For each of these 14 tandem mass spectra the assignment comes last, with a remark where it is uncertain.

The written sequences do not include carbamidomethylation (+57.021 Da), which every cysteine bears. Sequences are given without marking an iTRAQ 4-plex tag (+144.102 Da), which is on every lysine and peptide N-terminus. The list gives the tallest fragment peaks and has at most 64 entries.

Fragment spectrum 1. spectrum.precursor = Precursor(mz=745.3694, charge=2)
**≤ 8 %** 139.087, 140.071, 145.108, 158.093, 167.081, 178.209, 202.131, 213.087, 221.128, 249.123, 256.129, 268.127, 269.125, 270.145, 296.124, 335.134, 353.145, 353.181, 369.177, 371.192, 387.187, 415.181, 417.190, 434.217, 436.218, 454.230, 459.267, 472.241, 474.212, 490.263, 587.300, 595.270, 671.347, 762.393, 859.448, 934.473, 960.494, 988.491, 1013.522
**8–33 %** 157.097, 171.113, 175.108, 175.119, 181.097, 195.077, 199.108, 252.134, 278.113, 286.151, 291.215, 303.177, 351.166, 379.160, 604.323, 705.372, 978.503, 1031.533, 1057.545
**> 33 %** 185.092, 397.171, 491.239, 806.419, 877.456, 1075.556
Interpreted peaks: -
Top hit: no confident match

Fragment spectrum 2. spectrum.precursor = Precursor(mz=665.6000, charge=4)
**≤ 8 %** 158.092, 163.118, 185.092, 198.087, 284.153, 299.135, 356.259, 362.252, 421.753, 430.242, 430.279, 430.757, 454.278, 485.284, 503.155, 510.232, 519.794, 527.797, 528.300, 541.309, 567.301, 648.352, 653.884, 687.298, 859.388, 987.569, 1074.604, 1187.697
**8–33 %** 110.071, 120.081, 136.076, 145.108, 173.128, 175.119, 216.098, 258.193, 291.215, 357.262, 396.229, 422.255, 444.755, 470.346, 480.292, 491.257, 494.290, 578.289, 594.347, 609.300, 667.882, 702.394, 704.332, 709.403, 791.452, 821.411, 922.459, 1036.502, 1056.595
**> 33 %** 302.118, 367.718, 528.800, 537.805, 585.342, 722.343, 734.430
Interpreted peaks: -
Top hit: no confident match

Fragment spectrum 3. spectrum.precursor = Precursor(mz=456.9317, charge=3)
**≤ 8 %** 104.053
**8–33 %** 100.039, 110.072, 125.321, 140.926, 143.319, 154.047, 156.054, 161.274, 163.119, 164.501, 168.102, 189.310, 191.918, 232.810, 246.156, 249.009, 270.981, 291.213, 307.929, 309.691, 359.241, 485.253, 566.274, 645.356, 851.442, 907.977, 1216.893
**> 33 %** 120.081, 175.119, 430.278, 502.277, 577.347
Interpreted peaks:
| m/z | ion |
|---|---|
| 104.053 | Imm-M |
| 120.081 | Imm-F |
| 175.119 | y1 |
| 246.156 | b1 |
| 359.241 | b2 |
| 430.278 | b3 |
| 502.277 | y4-CH4SO |
| 566.274 | y4 |
| 577.347 | b4 |
Top hit: TIAFLLPM[+15.9949]FR
Estimated confidence: fairly confident
Other possibilities: none
PTMs: oxidation on M8
Residues the ladder does not order: P7-F9

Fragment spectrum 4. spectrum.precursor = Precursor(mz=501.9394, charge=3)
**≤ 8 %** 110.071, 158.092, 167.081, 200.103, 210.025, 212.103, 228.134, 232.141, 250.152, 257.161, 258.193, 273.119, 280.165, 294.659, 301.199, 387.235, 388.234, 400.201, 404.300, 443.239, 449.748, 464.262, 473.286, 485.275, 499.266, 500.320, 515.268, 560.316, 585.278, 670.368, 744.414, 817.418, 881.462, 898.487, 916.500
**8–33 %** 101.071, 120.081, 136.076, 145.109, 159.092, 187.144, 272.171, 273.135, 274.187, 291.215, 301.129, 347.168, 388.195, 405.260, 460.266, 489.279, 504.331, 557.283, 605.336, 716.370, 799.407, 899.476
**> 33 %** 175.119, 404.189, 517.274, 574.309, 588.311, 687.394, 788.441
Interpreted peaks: -
Top hit: unknown

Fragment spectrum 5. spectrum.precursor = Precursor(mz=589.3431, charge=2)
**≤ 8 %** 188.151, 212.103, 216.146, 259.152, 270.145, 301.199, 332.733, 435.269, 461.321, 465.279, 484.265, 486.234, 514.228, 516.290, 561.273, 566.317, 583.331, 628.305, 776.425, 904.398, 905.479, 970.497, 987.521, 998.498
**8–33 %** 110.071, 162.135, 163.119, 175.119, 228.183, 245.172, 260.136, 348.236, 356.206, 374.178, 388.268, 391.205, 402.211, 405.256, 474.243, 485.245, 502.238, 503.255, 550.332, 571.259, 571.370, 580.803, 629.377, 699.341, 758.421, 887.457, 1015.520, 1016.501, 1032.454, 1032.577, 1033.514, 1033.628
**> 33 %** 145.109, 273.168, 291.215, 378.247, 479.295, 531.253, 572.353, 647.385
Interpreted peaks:
| m/z | ion |
|---|---|
| 145.109 | whole tag |
| 291.215 | y1 |
| 628.305 | b4-NH3 |
| 629.377 | y4-H2O |
| 647.385 | y4 |
| 758.421 | b5 |
| 776.425 | y5 |
| 887.457 | b6 |
Top hit: TRENLEK
Estimated confidence: tentative
Other possibilities: none

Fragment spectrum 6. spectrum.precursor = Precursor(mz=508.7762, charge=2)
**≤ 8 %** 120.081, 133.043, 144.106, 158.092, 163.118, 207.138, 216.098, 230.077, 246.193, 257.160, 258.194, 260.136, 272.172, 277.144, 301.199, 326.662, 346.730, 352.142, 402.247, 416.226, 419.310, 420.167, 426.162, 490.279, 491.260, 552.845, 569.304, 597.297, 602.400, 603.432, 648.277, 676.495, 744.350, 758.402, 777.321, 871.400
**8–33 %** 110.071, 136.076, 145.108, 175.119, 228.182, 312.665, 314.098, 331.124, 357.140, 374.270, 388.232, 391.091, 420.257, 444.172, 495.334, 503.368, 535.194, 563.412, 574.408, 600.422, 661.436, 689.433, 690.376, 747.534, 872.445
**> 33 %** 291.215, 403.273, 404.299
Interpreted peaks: -
Top hit: unknown

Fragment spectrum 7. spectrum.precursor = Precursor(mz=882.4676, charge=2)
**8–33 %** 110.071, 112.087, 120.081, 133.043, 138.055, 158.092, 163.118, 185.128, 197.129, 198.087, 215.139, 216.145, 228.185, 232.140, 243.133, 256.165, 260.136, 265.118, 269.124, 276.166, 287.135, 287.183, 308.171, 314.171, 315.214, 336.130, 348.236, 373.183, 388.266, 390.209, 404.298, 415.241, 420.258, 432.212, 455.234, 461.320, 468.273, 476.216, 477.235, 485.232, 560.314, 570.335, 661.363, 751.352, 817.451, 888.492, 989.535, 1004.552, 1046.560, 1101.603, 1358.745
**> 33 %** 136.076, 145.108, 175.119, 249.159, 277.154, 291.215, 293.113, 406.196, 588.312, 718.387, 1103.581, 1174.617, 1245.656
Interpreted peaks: -
Top hit: no peptide assigned

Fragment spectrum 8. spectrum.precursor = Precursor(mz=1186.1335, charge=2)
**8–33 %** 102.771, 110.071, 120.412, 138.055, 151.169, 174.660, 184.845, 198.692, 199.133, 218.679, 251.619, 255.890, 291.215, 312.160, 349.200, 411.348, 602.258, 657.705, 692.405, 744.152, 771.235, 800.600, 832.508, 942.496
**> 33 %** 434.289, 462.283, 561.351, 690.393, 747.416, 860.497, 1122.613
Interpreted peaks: -
Top hit: none found

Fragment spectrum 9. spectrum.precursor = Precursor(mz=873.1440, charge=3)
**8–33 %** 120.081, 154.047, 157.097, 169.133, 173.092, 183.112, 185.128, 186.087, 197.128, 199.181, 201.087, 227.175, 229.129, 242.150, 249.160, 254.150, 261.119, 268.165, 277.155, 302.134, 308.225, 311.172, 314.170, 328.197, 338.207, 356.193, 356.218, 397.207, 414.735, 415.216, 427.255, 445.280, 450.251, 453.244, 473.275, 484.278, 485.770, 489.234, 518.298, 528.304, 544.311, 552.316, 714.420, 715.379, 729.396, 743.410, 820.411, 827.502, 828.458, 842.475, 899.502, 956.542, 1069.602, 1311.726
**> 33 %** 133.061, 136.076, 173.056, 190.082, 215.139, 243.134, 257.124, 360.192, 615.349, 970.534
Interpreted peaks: -
Top hit: unknown

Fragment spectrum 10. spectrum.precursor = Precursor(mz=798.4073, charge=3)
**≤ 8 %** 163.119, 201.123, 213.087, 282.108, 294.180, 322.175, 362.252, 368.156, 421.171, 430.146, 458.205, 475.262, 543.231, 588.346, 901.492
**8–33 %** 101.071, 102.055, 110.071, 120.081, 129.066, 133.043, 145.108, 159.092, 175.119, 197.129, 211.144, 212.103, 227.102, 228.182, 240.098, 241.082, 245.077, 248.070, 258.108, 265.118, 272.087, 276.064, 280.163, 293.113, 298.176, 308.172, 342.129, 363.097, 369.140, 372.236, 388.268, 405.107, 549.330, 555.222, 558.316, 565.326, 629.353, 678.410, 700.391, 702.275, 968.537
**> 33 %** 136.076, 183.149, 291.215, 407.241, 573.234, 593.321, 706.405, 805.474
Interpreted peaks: -
Top hit: unknown

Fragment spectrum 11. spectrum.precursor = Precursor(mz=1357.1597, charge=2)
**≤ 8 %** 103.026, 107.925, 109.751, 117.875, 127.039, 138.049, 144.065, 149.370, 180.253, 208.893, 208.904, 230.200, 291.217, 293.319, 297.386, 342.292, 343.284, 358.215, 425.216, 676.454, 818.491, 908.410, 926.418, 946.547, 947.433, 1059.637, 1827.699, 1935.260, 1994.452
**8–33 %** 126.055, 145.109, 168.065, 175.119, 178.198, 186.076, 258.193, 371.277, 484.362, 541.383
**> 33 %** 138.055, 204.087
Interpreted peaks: -
Top hit: no reliable match

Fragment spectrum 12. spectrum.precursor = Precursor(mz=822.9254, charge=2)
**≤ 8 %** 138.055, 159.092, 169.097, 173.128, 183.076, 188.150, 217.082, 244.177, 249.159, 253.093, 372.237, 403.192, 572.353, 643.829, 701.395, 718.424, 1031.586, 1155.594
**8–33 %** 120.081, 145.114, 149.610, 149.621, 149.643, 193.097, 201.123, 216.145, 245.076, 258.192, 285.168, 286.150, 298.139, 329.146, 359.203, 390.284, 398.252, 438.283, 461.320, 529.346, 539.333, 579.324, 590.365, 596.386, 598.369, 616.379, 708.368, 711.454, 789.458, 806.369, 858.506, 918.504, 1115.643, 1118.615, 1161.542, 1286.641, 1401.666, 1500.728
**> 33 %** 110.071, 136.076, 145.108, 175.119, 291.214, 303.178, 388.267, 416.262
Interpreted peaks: -
Top hit: no reliable match

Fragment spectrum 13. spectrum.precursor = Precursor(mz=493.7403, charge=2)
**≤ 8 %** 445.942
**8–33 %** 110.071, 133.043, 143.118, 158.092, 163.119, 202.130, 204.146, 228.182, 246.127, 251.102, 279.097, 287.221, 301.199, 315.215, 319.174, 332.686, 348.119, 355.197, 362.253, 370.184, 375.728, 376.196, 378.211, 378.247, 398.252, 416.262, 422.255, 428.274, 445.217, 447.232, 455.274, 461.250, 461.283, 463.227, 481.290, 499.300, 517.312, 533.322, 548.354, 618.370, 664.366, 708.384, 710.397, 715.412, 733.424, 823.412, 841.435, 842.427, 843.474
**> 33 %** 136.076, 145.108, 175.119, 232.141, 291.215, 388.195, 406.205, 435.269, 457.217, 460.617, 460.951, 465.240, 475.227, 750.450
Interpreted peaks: -
Top hit: unidentified

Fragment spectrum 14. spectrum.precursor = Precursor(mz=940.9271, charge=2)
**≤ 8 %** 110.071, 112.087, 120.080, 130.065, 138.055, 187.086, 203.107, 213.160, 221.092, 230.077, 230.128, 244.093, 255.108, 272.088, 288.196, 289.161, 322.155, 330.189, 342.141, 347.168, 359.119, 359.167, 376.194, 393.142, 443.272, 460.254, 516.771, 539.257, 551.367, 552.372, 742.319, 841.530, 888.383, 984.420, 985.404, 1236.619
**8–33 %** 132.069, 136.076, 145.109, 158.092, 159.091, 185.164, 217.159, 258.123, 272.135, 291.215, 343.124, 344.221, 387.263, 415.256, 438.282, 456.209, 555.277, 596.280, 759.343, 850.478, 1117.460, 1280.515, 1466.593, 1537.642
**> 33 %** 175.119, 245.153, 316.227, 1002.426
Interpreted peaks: -
Top hit: unknown

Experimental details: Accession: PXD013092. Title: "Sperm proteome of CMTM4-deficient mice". The sample originates from Mus musculus. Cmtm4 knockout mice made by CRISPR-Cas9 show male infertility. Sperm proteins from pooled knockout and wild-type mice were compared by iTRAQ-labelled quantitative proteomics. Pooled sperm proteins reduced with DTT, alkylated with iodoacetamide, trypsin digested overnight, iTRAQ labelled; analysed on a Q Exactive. Sample details: material: sperm; itraq mix: Cmtm4 knockout and wild type. Protease: trypsin. The instrument in this experiment was Q Exactive.